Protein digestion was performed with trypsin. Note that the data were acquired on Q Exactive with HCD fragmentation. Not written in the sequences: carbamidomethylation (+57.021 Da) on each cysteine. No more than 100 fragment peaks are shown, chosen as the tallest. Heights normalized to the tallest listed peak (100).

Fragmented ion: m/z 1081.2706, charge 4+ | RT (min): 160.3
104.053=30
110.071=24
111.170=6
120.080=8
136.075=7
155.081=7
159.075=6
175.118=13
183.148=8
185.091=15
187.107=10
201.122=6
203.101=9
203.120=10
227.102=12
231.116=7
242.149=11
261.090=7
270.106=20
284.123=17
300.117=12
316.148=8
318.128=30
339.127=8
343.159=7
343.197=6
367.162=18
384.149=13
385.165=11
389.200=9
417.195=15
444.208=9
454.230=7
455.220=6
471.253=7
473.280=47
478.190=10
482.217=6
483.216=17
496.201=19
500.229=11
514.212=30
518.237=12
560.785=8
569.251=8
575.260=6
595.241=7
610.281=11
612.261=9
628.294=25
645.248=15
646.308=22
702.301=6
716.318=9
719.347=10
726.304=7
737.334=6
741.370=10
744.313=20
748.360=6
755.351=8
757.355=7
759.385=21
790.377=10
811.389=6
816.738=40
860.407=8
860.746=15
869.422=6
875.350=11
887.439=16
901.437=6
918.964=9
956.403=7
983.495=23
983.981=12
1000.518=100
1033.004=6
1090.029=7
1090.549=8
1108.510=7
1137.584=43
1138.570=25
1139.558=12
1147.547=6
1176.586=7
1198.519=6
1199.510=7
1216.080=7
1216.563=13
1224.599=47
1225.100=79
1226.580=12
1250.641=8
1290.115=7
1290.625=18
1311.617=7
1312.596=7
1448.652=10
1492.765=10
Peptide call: TTDVTGAIQLPEGTEMVMPGDNVEMNVELIHPIAMDQGLR - high
Modifications: none
Elemental formula: C183H301N49O63S4
Precursor error: -4.8 ppm
Intensity explained: 73%
Backbone bonds with an ion: 22 of 39
Residues the ladder does not order: P11-V17, P19-G20, N22-V23, M25-V27, E28-L29, H31-I33, M35-D36, Q37-L39
Peak identities:
mz,ion
104.053,immonium M
110.071,immonium H
155.081,internal PG
159.075,internal TG
175.118,y1
185.091,b2-H2O
201.122,internal VT
203.101,b2
203.120,internal MV-CO
227.102,internal PE
231.116,internal MV
242.149,internal IQ
261.090,internal EM
270.106,internal PGD
284.123,internal PEG
300.117,b3-H2O
316.148,internal TDV
318.128,b3
343.159,internal NVE
343.197,internal TGAI
384.149,internal PGDN
389.200,a4
417.195,b4
473.280,y4
483.216,internal PGDNV
500.229,b5-H2O
514.212,internal PEGTE
518.237,b5
560.785,y10-NH3 2+
575.260,b6
612.261,internal PGDNVE
628.294,b7-H2O
645.248,internal PEGTEM
646.308,b7
719.347,y6
741.370,b8-H2O
759.385,b8
790.377,y7
816.738,y22 3+
860.407,y23 3+
860.746,y23 3+ isotope
869.422,b9-H2O
887.439,b9
918.964,y16 2+
983.495,y17 2+
1000.518,b10
1090.029,y19 2+
1137.584,y10
1138.570,y20-H2O 2+
1147.547,y20 2+
1216.080,y22-NH3 2+
1224.599,y22 2+
1225.100,y22 2+ isotope
1250.641,y11
1290.115,y23 2+
1290.625,y23 2+ isotope
1492.765,y13